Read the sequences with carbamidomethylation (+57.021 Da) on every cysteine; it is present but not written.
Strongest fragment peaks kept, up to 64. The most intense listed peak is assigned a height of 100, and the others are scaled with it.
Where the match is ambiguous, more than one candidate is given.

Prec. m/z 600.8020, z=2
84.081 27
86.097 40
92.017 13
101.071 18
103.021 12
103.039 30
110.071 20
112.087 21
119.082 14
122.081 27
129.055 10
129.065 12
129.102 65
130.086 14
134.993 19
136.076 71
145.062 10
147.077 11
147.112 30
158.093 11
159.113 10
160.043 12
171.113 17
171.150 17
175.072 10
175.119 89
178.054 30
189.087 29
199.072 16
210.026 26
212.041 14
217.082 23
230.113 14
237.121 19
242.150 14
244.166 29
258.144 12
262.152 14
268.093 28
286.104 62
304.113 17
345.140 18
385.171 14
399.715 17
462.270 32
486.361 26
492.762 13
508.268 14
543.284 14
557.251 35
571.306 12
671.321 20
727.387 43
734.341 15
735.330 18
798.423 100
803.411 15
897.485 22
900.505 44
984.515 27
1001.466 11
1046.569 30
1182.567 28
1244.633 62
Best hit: DTSVAQHSISR 99%
Formula: C48H81N17O19
Theoretical neutral mass: 1199.5895 Da
Precursor error: -0.0 ppm
Share of listed intensity explained: 41%
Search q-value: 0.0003
Measured neutral mass: 1199.589 Da
Residues whose order the peaks leave open: Q6-H7, S8-I9
Peak annotations:
- 86.097: imm. L/I
- 101.071: imm. Q
- 110.071: imm. H
- 112.087: imm. R-NH3
- 158.093: y1-NH3+
- 175.119: y1+
- 189.087: a2+
- 199.072: b2-H2O+
- 217.082: b2+
- 258.144: int SVA
- 262.152: y2+
- 286.104: b3-H2O+
- 304.113: b3+
- 385.171: b4-H2O+
- 399.715: y7++
- 462.270: y4+
- 492.762: y9++
- 543.284: y10++
- 727.387: y6+
- 798.423: y7+
- 897.485: y8+
- 984.515: y9+

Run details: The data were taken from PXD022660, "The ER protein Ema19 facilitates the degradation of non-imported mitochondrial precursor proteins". The study's record names Chlamydomonas reinhardtii and Saccharomyces cerevisiae. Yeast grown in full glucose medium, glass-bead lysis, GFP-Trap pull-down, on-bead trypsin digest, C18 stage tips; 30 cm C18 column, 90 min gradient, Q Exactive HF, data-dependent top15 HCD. Recorded for this sample: material: cell lysate; medium: full medium with 2% glucose; extract: GFP-Trap co-immunoprecipitation, on-bead tryptic digest. Enzyme used for proteolysis: trypsin. MS/MS acquired on Q Exactive HF. The peak lists were processed by MaxQuant, which moves fragments of known charge to their 1+ m/z.